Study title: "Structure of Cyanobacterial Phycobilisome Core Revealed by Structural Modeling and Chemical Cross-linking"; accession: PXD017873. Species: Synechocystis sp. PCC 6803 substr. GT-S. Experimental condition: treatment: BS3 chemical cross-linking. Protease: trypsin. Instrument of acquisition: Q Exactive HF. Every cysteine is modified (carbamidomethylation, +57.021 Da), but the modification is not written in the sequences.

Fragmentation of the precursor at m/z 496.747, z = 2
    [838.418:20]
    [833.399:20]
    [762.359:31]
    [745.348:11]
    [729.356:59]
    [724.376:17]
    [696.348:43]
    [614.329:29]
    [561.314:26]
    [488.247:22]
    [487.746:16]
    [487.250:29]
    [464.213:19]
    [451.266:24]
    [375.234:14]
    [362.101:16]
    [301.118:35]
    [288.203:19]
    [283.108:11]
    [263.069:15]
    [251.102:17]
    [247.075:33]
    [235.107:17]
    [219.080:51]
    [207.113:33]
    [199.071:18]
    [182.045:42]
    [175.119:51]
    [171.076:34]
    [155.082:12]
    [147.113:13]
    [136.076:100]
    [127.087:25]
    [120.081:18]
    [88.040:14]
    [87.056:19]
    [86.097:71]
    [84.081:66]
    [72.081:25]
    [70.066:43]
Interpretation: GPNYWSIR (fairly confident, 90%)
Theoretical neutral mass: 991.4876 Da; Intensity explained: 37%; Bonds covered: 6 of 7; From protein: Cyanophycin synthetase (cphA, P73833); Residues: 11-18; Observed mass: 991.479 Da
Assignments:
immonium P 70.066
immonium L/I 86.097
immonium N 87.056
a2 127.087
immonium Y 136.076
b2 155.082
y1 175.119
y2 288.203
y3 375.234
precursor-H2O 2+ 487.746
y4 561.314
y5 724.376
y6 838.418